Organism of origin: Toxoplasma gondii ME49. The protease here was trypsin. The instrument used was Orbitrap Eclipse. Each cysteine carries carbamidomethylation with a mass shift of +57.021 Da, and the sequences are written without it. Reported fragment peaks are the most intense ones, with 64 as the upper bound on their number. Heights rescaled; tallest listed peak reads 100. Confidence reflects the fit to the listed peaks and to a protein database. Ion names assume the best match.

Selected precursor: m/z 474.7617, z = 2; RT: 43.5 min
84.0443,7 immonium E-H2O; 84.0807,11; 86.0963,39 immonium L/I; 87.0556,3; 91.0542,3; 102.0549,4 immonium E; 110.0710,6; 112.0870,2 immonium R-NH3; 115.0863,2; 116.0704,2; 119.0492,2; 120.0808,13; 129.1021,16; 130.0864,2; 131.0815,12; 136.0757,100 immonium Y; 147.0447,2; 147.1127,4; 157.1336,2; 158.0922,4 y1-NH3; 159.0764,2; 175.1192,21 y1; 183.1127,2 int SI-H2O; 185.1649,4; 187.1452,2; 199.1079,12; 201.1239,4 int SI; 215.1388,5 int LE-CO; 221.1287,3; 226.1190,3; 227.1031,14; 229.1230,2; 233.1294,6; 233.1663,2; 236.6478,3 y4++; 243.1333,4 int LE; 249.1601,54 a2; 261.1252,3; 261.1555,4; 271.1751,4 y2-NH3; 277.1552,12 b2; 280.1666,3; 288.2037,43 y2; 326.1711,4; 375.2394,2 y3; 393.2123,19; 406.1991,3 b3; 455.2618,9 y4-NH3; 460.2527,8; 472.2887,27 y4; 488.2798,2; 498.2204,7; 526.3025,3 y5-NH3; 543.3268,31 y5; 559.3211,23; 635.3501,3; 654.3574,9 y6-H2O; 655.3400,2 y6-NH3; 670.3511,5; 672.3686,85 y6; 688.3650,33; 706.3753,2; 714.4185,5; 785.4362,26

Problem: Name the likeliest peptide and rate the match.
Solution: YLEAPSIR [high]

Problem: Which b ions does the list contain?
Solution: b2 and b3.

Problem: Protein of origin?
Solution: DEAD box protein 1 (TGME49_207430, S8FF75), residues 303 to 310.

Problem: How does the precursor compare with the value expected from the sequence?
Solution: Using the theoretical m/z of 474.7611, one obtains an error of +1.3 ppm.